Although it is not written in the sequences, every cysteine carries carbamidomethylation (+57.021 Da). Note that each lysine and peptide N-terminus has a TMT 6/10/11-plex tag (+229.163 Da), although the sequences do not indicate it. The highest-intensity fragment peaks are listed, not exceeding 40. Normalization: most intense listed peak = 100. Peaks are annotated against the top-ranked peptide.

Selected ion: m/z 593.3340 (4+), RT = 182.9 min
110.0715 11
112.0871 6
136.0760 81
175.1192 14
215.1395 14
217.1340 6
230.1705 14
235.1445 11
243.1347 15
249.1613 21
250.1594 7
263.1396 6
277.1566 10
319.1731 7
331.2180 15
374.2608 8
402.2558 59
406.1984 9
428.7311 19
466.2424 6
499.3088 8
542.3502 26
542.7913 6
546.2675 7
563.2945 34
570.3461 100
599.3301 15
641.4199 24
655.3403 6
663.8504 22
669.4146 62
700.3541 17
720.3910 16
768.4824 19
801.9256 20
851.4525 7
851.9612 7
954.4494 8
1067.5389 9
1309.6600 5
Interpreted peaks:
* 175.1192 = y1 +R
* 319.1731 = y3 +SG
* 466.2424 = y4 +F
* 563.2945 = y5 +P
* 700.3541 = y6 +H
* 428.7311 = y7²⁺ +R
* 542.7913 = y9²⁺ +LD
* 599.3301 = y10²⁺ +I
* 663.8504 = y11²⁺ +E
* 720.3910 = y12²⁺ +I
* 801.9256 = y13²⁺ +Y
* 851.4525 = y14²⁺ +V
* 331.2180 = b1 +T
* 402.2558 = b2 +A
* 499.3088 = b3 +P
* 570.3461 = b4 +A
* 669.4146 = b5 +V
* 768.4824 = b6 +V
* 546.2675 = y5-NH3
* 954.4494 = y8-NH3
* 1067.5389 = y9-NH3
* 1309.6600 = y11-NH3
* 655.3403 = y11-NH3²⁺
* 374.2608 = a2
* 542.3502 = a4
* 641.4199 = a5
* 215.1395 = int IE-CO
* 235.1445 = int VY-CO
* 243.1347 = int IE
* 249.1613 = int YI-CO
* 263.1396 = int VY
* 277.1566 = int YI
* 406.1984 = int YIE
* 110.0715 = H immonium
* 112.0871 = R-NH3 immonium
* 136.0760 = Y immonium
* 230.1705 = tag ion
* 851.9612 = y14²⁺ M+1
Rank 1: TAPAVVYIEILDRHPFSGR
Conf.: 99%
Modified residues: only the fixed ones
Chemical formula: C106[13C]4H173N28[15N]O29
Mass error: +0.4 ppm
Intensity explained: 98%
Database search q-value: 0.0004
From protein: Serine protease HTRA2, mitochondrial (Htra2, Q9JIY5)
Residues: 157-175

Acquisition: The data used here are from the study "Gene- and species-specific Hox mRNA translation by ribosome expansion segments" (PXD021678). The sample analysed here came from Mus musculus. Experimental condition: strain: C3H/10T1/2; material: cell lysate; extract: 4xS1m aptamer RNA pulldown, RNase A eluate. Proteolysis was carried out with trypsin. Mass spectrometer: LTQ Orbitrap Elite. Fragmentation method: HCD.